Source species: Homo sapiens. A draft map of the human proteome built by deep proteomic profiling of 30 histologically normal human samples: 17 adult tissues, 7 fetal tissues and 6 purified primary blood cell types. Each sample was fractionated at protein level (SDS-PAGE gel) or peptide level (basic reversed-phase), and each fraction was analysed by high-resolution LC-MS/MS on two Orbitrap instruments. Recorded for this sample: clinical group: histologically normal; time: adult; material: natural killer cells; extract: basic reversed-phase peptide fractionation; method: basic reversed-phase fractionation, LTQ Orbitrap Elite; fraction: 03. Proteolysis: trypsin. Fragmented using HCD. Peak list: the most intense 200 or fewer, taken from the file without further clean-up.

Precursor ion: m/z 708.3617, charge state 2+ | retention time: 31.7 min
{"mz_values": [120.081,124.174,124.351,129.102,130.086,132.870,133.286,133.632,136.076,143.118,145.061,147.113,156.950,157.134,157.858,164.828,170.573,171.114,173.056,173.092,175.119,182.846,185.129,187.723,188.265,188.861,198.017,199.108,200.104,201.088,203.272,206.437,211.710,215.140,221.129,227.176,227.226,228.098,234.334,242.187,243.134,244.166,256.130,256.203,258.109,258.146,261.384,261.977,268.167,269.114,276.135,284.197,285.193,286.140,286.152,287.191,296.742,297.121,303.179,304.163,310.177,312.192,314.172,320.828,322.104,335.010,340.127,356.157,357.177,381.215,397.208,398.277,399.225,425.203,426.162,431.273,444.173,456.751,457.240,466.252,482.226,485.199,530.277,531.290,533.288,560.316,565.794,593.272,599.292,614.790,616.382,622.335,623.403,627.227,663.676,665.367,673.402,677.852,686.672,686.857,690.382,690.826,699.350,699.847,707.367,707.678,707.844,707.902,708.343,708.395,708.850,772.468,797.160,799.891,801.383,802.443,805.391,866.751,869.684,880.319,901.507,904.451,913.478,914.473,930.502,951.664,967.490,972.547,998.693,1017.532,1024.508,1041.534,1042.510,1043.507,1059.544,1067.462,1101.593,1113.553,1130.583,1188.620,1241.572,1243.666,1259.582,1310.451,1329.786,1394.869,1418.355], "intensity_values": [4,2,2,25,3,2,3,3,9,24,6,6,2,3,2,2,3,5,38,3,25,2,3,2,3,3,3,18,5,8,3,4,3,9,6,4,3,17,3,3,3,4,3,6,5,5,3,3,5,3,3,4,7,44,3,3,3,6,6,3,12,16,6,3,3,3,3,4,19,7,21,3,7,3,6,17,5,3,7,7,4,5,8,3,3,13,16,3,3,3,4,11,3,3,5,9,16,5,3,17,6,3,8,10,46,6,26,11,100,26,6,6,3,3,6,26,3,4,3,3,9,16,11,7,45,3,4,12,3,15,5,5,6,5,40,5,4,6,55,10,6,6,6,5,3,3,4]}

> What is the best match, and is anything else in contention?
{"[Carbamyl]-ELAEQELEKQR": "near certain"}

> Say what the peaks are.
a1 = 145.061, LA-CO internal = 157.134, b1 = 173.056, AE-CO internal = 173.092, y1 = 175.119, LA internal = 185.129, AE internal = 201.088, EL-CO internal = 215.140, EL internal = 243.134, EQ internal = 258.109, a2 = 258.146, b2 = 286.140, y2-NH3 = 286.152, y2 = 303.179, LAE internal = 314.172, b3 = 357.177, y3 = 431.273, y7-H2O^2 = 456.751, y7-NH3^2 = 457.240, y8^2 = 530.277, y4 = 560.316, y9^2 = 565.794, y10^2 = 622.335, y5 = 673.402, parent-H2O^2 = 699.350, parent-NH3^2 = 699.847, y6 = 802.443, y7-NH3 = 913.478, y7 = 930.502, y8-H2O = 1041.534, y8-NH3 = 1042.510, y8-NH3 M+1 = 1043.507, y8 = 1059.544, b9 = 1113.553, y9 = 1130.583, y10 = 1243.666